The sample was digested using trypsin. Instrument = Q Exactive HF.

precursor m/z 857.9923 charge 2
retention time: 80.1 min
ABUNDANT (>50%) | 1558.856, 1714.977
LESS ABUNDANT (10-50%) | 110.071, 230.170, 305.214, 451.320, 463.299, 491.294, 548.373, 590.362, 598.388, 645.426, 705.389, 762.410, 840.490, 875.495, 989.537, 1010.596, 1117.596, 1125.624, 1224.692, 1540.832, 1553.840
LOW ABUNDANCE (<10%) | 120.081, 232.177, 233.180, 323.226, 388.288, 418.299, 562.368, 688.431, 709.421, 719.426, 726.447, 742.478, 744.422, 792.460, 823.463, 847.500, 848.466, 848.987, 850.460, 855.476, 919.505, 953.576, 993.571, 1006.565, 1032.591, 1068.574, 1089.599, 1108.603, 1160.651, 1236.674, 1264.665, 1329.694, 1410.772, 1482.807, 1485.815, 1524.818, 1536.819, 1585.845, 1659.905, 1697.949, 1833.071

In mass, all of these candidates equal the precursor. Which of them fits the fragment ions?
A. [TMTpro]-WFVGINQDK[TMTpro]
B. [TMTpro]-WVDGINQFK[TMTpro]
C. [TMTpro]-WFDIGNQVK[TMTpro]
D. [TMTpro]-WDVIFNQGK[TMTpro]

Option B: [TMTpro]-WVDGINQFK[TMTpro]. Number of matched b and y ions: 4 for A, 16 for B, 4 for C and 6 for D.

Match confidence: 99%
Marked peaks:
- 1714.977: prec
- 705.389: b3
- 1010.596: y6
- 451.320: y1
- 491.294: b1
- 840.490: y4
- 875.495: b5
- 598.388: y2
- 1125.624: y7
- 762.410: b4
- 305.214: tag ion
- 1117.596: b7
- 590.362: b2
- 989.537: b6
- 1224.692: y8
- 463.299: a1
- 726.447: y3
- 1264.665: b8
- 847.500: a5
- 120.081: imm. F
- 823.463: y4-17
- 1089.599: a7
- 848.987: prec-18^2
- 709.421: y3-17
- 993.571: y6-17
- 1236.674: a8
- 562.368: a2
- 953.576: y5
- 1108.603: y7-17